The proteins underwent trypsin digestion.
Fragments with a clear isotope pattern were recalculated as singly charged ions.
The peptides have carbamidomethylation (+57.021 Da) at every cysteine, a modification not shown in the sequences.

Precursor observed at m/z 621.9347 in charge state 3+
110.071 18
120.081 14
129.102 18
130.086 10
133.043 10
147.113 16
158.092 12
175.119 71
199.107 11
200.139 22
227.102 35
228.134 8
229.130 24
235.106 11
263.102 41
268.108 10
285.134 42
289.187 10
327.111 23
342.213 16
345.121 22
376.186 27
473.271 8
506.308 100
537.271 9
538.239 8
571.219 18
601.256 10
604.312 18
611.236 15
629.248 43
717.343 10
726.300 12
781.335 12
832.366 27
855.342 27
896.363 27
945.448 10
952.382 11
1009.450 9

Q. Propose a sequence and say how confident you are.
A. FHPSCPEIDDETM(+15.99)AAK
Match probability: 0.99

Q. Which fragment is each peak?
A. 110.071 imm. H, 120.081 imm. F, 129.102 y1-H2O, 130.086 y1-NH3, 133.043 imm. C(cam), 147.113 y1, 200.139 y2-H2O, 285.134 b2, 289.187 y3, 327.111 int(PSC-H2O), 345.121 int(PSC), 473.271 y5-CH4SO, 537.271 y5, 571.219 int(PSCPE), 601.256 a5, 611.236 b5-H2O, 629.248 b5, 717.343 y7-CH4SO, 726.300 b6, 781.335 y7, 832.366 y8-CH4SO, 855.342 b7, 896.363 y8, 945.448 y9-CH4SO, 1009.450 y9

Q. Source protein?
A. SFRICE_010174 (SFRICE_010174, A0A2H1WJX1, Spodoptera frugiperda), residues 93 to 108; number of other genes with the same peptide: 2.

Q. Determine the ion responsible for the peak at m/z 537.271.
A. m/z 537.271 is labelled y5, which refers to the last 5 residues (TMAAK), charge 1+.

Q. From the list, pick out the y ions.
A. y1, y3, y5, y7, y8 and y9.

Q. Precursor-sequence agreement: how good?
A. A theoretical m/z of 621.9344 puts the error at +0.4 ppm.